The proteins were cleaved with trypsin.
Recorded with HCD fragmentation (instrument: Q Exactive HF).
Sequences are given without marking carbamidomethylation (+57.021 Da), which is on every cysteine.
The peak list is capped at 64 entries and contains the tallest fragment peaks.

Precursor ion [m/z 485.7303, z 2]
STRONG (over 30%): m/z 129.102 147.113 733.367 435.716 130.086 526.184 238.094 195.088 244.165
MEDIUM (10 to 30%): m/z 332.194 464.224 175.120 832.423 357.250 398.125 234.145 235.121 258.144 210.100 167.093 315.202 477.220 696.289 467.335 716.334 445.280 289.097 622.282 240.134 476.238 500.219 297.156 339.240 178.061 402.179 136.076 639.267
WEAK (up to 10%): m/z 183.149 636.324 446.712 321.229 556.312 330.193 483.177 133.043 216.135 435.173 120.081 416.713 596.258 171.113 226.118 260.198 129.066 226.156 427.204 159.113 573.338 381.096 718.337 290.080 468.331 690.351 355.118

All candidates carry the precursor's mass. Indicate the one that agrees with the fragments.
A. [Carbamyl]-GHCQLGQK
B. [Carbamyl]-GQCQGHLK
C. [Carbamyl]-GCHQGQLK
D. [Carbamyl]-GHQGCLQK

Option A: [Carbamyl]-GHCQLGQK. Count of matched b and y ions: 11 for A, 3 for B, 7 for C and 5 for D.

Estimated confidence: 90%
Peaks accounted for:
y1-H2O	129.102
y1-NH3	130.086
C(cam) immonium	133.043
y1	147.113
a2	210.100
b2	238.094
y2-NH3	258.144
y3	332.194
b3	398.125
int(CQL)	402.179
y7-NH3^2+	427.204
y7^2+	435.716
y4	445.280
precursor-NH3^2+	477.220
b4	526.184
y5-NH3	556.312
y5	573.338
b5	639.267
b6	696.289
y6-NH3	716.334
y6	733.367